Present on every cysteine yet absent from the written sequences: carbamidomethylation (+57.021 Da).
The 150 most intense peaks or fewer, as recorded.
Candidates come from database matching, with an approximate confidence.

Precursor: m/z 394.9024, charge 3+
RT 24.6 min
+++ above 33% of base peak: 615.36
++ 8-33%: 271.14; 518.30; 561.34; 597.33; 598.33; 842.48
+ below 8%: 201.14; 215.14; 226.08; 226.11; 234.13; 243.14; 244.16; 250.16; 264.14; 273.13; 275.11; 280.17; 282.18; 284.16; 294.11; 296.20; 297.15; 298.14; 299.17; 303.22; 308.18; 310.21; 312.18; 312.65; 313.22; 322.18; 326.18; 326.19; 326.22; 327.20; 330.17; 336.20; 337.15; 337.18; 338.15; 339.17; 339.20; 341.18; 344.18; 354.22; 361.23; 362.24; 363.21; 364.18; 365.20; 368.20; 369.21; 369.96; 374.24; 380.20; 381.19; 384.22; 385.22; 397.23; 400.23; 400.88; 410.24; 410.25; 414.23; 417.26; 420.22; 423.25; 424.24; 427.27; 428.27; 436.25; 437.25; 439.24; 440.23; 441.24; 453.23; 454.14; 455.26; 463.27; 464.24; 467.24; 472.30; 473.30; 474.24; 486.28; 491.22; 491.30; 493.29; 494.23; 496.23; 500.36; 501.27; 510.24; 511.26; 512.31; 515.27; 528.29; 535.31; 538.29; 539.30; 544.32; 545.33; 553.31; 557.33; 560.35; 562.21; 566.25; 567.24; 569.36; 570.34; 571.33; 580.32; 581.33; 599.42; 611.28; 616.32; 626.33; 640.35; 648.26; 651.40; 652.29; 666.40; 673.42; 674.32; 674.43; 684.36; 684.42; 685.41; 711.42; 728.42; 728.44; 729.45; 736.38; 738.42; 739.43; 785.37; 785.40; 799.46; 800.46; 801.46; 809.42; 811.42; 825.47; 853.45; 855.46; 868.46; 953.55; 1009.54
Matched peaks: 303.22 y2 +KR | 417.26 y3 +N | 518.30 y4 +T | 615.36 y5 +P | 308.18 y5^2 | 728.44 y6 +I | 842.48 y7 +N | 535.31 y10^2 +AGV | 455.26 b5 | 400.23 y3-NH3 | 501.27 y4-NH3 | 299.17 y5-H2O^2 | 711.42 y6-NH3 | 825.47 y7-NH3 | 427.27 a5 | 271.14 GVN internal | 327.20 VNI internal | 384.22 GVNI internal | 441.24 PTNK internal | 729.45 y6 iso1
Peptide matches:
1. IAGVNIPTNKR [0.99]
Mods: none
Molecular formula: C51H91N17O15
Monoisotopic mass: 1181.6881 Da
Mass error: -2.3 ppm
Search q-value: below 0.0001
Taxon: Caulobacter vibrioides
Precursor neutral mass: 1181.685 Da

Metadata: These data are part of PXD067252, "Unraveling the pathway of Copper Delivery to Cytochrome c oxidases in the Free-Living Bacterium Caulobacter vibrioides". Sample origin: Caulobacter vibrioides NA1000. Sample details: strain: NA1000; material: whole cells. The proteins underwent trypsin digestion. Note that the instrument was timsTOF Pro.